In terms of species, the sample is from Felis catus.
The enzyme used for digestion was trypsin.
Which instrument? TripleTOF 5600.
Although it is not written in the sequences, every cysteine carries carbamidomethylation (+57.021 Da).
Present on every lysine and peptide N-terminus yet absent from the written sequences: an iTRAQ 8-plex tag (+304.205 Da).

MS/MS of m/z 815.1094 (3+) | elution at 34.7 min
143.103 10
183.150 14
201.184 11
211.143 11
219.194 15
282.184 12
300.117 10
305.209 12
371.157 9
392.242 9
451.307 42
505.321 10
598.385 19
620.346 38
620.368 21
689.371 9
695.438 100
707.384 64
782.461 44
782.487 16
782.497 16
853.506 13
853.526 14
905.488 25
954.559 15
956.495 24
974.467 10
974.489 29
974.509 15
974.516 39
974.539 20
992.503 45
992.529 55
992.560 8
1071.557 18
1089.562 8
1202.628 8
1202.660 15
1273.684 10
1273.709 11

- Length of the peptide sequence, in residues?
  18 residues.

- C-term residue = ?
  K, lysine.

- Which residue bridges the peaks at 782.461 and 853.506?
  Gap 71.045: alanine (A), residue mass 71.037.

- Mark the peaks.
  y2 +FK 598.385
y3 +P 695.438
y4 +S 782.461
y5 +A 853.506
y6 +T 954.559
b1 +S 392.242
b2 +L 505.321
b3 +D 620.346
b4 +S 707.384
b6 +PT 905.488
b7 +S 992.529
b8 +P 1089.562
b9 +L 1202.660
b10 +A 1273.684
b4-H2O 689.371
b7-H2O 974.509
b8-H2O 1071.557
int(PL-CO) 183.150
int(PL) 211.143
int(DSP) 300.117
tag ion 305.209

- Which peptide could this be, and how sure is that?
  SLDSPTSPLASETASPFK
Certainty: 0.99

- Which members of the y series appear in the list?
  y2, y3, y4, y5 and y6.